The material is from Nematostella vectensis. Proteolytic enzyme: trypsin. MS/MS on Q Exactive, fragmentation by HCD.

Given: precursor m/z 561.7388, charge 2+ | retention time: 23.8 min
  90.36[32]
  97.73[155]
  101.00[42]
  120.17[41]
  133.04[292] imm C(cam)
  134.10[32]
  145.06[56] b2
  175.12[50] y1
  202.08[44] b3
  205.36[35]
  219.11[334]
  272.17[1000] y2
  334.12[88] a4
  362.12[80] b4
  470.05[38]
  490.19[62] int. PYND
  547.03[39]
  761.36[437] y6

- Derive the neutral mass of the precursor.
  Mass (neutral) 1121.463 Da, computed as (m/z − 1.00728) × 2.

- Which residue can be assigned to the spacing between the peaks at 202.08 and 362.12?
  The residue mass of cysteine (C) with carbamidomethylation is 160.03, which matches the gap of 160.04.

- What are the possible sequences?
  SGGC(cam)PYNDPR
Chance of being right: 0.99

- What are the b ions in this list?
  b2, b3 and b4.

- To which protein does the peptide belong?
  Uncharacterized protein (NEMVEDRAFT_v1g248763, A7T5Y5), residues 21 to 30; the same sequence is also encoded elsewhere (other genes: 1).

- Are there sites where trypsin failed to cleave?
  No missed cleavages.

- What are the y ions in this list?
  y1, y2 and y6.